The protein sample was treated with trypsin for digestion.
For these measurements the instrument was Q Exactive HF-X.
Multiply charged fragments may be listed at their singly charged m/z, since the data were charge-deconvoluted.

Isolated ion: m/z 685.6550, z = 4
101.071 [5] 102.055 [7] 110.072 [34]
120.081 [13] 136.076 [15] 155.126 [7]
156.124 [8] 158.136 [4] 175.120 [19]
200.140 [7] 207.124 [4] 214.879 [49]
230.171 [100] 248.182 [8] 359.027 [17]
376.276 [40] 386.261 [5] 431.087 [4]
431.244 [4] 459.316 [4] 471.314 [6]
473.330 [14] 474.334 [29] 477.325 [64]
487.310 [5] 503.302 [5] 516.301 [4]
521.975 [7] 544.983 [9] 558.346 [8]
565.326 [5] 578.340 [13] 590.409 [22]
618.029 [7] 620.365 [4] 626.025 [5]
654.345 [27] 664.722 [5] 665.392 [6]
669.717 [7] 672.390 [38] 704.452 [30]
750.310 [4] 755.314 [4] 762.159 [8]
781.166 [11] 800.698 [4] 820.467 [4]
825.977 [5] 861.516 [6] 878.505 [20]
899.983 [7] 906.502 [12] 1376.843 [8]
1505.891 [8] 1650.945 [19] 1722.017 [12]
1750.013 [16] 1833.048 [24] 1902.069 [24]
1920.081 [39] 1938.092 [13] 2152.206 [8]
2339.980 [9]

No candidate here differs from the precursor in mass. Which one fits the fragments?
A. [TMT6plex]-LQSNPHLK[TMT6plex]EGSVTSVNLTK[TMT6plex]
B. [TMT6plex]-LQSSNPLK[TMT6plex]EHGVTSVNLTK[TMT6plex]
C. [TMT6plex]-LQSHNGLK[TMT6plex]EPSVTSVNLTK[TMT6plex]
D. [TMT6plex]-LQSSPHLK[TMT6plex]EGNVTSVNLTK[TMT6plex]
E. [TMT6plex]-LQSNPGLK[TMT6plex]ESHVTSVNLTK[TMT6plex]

The answer is A.

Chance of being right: 99%
Ions assigned:
376.28  y1
477.33  y2
590.41  y3
704.45  y4
471.31  b2
558.35  b3
672.39  b4
906.50  b6
1376.84  b8
1505.89  b9
459.32  y2-H2O
1833.05  b13-NH3
1920.08  b14-NH3
878.51  a6
101.07  imm(Q)
102.06  imm(E)
110.07  imm(H)
230.17  intact tag